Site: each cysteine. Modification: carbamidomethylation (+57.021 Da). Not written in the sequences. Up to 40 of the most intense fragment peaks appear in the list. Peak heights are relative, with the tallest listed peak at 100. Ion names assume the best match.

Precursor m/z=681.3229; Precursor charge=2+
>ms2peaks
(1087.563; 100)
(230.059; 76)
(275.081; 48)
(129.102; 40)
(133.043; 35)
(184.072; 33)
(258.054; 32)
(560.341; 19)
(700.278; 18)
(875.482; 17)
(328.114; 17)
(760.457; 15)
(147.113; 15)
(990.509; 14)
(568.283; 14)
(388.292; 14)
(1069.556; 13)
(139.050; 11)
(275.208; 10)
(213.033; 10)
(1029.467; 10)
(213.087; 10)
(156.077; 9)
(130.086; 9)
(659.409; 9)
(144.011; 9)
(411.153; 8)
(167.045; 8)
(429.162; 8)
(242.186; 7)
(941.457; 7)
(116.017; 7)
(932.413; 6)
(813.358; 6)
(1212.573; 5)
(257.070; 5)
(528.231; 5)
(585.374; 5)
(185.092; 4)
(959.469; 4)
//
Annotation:
- y1 +K, 147.113
- y2 +K, 275.208
- y3 +L, 388.292
- y5 +GD, 560.341
- y6 +V, 659.409
- y7 +T, 760.457
- y8 +D, 875.482
- y9 +D, 990.509
- y10 +P, 1087.563
- b2 +CN, 275.081
- y1-H2O, 129.102
- y1-NH3, 130.086
- y10-H2O, 1069.556
- b2-H2O, 257.070
- b2-NH3, 258.054
- a1, 133.043
- internal PD-CO, 185.092
- internal PD, 213.087
- internal LK, 242.186
- internal PDD, 328.114
- internal PDDT, 429.162
- internal PDDTV, 528.231
Top hit: CNPDDTVGDLKK [0.99]
Formula: C55H92N16O22S
Mass error: +1.4 ppm
Share of listed intensity explained: 64%
Backbone bonds with an ion: 9 of 11
From protein: Ubiquitin-like protein 5 (LOC118262442, A0A2H1VA72)
Stretches of unproven order: C1-N2, G8-D9

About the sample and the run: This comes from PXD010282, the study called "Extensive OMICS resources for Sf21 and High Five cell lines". The study's record names Spodoptera frugiperda and Trichoplusia ni. The sample: strain: Sf21; material: cells; extract: tryptic peptides, high pH reversed-phase prefractionated; method: MaxQuant Andromeda peak list, HCD FTMS. Proteins were cut into peptides with trypsin. These are deconvoluted peaks, so an ion of higher charge, the precursor included, can appear at its 1+ m/z.